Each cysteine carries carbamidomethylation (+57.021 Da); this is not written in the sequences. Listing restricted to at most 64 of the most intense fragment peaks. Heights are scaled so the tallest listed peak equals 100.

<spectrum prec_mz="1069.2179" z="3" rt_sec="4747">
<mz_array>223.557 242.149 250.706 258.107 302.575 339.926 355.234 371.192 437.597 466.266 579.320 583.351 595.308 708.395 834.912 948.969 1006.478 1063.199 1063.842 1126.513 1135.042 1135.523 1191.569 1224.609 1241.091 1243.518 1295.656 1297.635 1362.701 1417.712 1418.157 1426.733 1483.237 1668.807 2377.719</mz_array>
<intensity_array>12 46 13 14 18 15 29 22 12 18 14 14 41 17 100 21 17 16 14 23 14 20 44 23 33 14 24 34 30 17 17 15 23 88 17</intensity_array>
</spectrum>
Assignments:
| m/z | ion |
|---|---|
| 834.912 | y14++ |
| 1668.807 | y14+ |
| 242.149 | b2+ |
| 1191.569 | y20++ |
| 595.308 | b5-NH3+ |
| 1297.635 | y22++ |
| 1241.091 | y21++ |
| 355.234 | b3+ |
| 1295.656 | y11+ |
| 1126.513 | y19-NH3++ |
| 1224.609 | y10+ |
| 371.192 | int LQE |
| 948.969 | y16++ |
| 466.266 | b4-NH3+ |
| 708.395 | b6-NH3+ |
| 1417.712 | y24-NH3++ |
| 1006.478 | y17++ |
| 1063.199 | prec-H2O+++ |
| 1135.042 | y19++ |
| 579.320 | y4+ |
| 258.107 | int QE |
Peptide call: QLLQEIVIQEDLDPFEASKETAEEFKR
Confidence: high, 90%
Competing matches: none in contention
Modified residues: none | Theoretical neutral mass: 3204.6190 Da | Precursor mass error: +4.0 ppm | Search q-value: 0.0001 | From protein: Fatty acid synthase subunit alpha (ASPBRDRAFT_205359, A0A1L9UUG5) | Position in protein: 1095-1121 | Species: Aspergillus brasiliensis | Measured neutral mass: 3204.632 Da | Stretches of unproven order: Q1-L2, Q4-E5, Q9-E10, L12-D13, P14-E16, S18-E23, E24-R27

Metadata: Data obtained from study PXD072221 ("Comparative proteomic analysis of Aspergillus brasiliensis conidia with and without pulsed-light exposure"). Taxonomy: Aspergillus brasiliensis CBS 101740. Experimental condition: strain: CBS 101740; material: conidia; treatment: untreated control; dose: 0 J/cm2. Digestion was done with trypsin. Data acquired on Q Exactive HF.